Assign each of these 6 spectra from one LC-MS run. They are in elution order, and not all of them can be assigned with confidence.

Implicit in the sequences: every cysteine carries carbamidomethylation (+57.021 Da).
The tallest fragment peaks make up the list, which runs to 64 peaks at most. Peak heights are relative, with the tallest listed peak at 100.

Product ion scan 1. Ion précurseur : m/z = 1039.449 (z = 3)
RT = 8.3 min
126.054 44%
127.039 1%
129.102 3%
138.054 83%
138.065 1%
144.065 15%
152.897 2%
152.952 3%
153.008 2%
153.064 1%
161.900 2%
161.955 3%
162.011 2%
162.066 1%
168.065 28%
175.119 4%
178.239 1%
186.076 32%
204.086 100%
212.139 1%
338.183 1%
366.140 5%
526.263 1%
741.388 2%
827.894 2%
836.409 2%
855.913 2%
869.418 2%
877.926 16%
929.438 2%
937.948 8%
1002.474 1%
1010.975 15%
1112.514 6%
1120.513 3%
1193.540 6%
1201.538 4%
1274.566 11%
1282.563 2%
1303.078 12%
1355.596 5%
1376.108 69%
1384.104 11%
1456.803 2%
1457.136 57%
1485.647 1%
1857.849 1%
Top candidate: TKPREEQYN[+1444.5339]STYR, probability 90%
Interpreted peaks: 138.05 (HexNAc fragment oxonium), 144.07 (HexNAc fragment oxonium), 168.07 (HexNAc-2H2O oxonium), 175.12 (y1+), 186.08 (HexNAc-H2O oxonium), 204.09 (HexNAc oxonium), 212.14 (b2-H2O+), 338.18 (y2+), 366.14 (HexHexNAc oxonium), 526.26 (y4+), 741.39 (b6+), 836.41 (Y0++), 937.95 (Y1++), 1010.98 (Y1+Fuc++), 1112.51 (Y2+Fuc++), 1120.51 (Y3++), 1201.54 (Y4++), 1282.56 (Y5++)

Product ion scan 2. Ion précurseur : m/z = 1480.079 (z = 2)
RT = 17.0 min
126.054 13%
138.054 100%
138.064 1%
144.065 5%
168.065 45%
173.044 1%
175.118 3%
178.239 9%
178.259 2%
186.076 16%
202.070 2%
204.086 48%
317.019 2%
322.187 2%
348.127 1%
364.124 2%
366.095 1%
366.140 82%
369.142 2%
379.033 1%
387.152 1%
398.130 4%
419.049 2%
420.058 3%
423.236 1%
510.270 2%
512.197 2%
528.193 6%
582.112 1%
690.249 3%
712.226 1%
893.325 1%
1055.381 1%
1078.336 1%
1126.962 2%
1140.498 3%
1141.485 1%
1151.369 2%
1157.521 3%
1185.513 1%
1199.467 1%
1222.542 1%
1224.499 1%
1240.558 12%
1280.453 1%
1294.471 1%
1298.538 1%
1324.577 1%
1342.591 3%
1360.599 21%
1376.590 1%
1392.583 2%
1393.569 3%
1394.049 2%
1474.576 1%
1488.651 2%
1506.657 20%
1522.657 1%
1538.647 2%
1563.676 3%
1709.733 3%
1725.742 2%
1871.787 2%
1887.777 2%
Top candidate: none found

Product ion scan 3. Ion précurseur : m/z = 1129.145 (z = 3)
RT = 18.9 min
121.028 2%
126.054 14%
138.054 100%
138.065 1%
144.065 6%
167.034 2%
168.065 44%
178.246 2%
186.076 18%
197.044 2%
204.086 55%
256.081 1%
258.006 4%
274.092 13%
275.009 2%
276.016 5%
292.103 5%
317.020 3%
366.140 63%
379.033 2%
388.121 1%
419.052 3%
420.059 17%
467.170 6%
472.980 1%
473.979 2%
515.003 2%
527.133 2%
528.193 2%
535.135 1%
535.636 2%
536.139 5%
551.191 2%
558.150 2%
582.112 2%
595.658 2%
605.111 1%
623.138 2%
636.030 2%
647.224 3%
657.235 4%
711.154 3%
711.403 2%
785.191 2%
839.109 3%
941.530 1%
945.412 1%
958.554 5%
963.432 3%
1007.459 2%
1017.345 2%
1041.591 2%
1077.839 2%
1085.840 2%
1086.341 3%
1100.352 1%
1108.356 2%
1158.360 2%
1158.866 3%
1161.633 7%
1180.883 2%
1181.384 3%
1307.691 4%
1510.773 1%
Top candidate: none found

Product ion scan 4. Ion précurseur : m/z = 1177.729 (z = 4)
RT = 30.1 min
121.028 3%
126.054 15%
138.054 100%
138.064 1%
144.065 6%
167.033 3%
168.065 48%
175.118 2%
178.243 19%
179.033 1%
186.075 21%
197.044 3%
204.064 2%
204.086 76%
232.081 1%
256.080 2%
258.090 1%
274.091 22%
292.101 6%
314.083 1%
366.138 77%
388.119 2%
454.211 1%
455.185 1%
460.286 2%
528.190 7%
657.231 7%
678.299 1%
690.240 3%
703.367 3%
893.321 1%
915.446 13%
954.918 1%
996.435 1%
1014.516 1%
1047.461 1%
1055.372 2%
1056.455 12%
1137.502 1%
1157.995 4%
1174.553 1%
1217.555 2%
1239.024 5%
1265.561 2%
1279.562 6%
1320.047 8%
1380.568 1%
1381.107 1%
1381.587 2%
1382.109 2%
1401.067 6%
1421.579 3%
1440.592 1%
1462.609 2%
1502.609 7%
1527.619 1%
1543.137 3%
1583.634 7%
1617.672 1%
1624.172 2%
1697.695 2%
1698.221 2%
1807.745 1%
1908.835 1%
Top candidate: GLTFQQNASSM[+15.9949]CVPDQDTAIR carrying about 2353 Da of N-glycan of unsettled composition, probability 90%
Interpreted peaks: 138.05 (HexNAc fragment oxonium), 144.07 (HexNAc fragment oxonium), 168.07 (HexNAc-2H2O oxonium), 175.12 (y1+), 186.08 (HexNAc-H2O oxonium), 204.09 (HexNAc oxonium), 366.14 (HexHexNAc oxonium), 460.29 (y4+), 528.19 (Hex2HexNAc oxonium), 703.37 (y6+), 915.45 (y8+), 1014.52 (y9+), 1174.55 (y10+), 1279.56 (Y1++), 1381.11 (Y2++), 1624.17 (Y5++)

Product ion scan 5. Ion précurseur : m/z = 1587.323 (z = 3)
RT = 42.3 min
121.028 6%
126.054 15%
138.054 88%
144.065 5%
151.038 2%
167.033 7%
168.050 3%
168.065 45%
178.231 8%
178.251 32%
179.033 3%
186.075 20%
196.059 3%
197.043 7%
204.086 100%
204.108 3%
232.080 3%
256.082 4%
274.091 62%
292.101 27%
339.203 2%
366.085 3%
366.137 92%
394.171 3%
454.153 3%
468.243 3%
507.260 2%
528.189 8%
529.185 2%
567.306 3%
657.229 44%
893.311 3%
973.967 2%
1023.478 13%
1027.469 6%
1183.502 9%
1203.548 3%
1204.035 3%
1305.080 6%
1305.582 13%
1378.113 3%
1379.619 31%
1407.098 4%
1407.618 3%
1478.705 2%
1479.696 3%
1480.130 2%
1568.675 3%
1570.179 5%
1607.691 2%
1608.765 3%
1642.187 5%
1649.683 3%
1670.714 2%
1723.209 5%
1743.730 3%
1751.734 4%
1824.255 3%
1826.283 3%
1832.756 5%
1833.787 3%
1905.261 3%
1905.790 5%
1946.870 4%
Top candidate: NVSCPQLEVPVCPSGFQLSCK with an N-glycan of about 2353 Da, composition not settled, taking the precursor as the M+1 isotope peak, probability 90%
Interpreted peaks: 138.05 (HexNAc fragment oxonium), 144.07 (HexNAc fragment oxonium), 168.07 (HexNAc-2H2O oxonium), 186.08 (HexNAc-H2O oxonium), 204.09 (HexNAc oxonium), 366.14 (HexHexNAc oxonium), 394.17 (y3+), 507.26 (y4+), 528.19 (Hex2HexNAc oxonium), 567.31 (int PQLEV), 1023.48 (y9+), 1027.47 (b9+), 1183.50 (y10+), 1203.55 (Y0++), 1305.08 (Y1++), 1305.58 (Y1++ iso1), 1379.62 (y12+), 1478.71 (y13+), 1568.68 (Y4++), 1607.69 (b15-NH3+)

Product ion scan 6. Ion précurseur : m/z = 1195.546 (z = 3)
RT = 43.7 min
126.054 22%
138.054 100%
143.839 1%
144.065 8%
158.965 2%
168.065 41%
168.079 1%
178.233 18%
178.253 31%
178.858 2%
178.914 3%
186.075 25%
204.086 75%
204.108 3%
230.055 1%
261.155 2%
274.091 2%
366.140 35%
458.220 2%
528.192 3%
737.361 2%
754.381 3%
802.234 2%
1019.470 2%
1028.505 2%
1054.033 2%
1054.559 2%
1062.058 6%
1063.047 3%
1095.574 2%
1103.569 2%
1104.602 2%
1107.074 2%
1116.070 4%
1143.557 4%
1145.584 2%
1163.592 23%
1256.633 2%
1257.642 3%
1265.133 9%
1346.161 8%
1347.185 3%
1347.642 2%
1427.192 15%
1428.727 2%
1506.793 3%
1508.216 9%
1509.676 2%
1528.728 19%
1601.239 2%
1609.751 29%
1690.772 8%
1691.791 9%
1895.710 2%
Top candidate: VDKDLQSLEDILHQVEN[+1460.5288]K with an M+1 precursor, probability 90%
Interpreted peaks: 138.05 (HexNAc fragment oxonium), 144.07 (HexNAc fragment oxonium), 168.07 (HexNAc-2H2O oxonium), 186.08 (HexNAc-H2O oxonium), 204.09 (HexNAc oxonium), 261.16 (y2+), 366.14 (HexHexNAc oxonium), 458.22 (b4+), 528.19 (Hex2HexNAc oxonium), 737.36 (y6-NH3+), 754.38 (y6+), 1062.06 (Y0++), 1095.57 (y9+), 1143.56 (b10+), 1163.59 (Y1++), 1256.63 (b11+), 1257.64 (b11+ iso1), 1265.13 (Y2++), 1346.16 (Y3++), 1427.19 (Y4++), 1508.22 (Y5++)

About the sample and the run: This sample is of Homo sapiens origin. Recorded for this sample: material: blood plasma, purified IgG; clinical group: prostate carcinoma; extract: HILIC N-glycopeptide enrichment. The proteins underwent trypsin digestion. Run on Orbitrap Fusion Lumos, fragmented with HCD.